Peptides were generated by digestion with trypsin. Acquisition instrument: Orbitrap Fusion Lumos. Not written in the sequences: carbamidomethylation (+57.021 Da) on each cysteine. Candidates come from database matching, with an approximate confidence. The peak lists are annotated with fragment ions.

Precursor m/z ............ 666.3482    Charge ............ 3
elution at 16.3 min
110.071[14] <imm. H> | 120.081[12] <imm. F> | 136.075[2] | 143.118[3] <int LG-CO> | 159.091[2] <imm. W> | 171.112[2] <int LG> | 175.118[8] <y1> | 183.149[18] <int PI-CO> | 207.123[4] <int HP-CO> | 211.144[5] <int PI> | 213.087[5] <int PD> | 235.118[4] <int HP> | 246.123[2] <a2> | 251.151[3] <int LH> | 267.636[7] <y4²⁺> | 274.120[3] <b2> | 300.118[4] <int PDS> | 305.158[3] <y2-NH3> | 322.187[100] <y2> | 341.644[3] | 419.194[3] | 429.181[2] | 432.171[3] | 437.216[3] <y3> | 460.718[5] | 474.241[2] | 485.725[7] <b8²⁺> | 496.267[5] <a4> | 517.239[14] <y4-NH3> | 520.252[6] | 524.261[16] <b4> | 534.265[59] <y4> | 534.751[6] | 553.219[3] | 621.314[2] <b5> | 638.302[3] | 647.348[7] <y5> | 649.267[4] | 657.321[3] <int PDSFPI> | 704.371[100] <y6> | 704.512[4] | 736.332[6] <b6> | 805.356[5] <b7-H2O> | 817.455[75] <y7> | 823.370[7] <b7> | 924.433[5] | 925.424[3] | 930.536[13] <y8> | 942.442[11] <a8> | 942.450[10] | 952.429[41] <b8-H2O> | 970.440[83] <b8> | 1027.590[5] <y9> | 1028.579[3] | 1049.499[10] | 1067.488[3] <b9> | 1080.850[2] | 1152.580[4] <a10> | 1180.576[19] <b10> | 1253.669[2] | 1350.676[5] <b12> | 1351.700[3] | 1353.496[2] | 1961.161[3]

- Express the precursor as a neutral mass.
  Taking the proton mass 1.00728 off the m/z and then multiplying by 3 gives 1996.023 Da.

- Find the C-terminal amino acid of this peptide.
  Arginine, written R.

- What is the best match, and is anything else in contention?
  SWLHPDSFPILGLPDFR (prob. 0.99)

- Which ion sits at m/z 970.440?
  The ion b8 accounts for m/z 970.440: the first 8 residues (SWLHPDSF), charge 1+.

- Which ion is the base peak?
  m/z 704.371 is labelled y6, which refers to the last 6 residues (GLPDFR), charge 1+.

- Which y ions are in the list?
  y1, y2, y3, y4, y5, y6, y7, y8 and y9.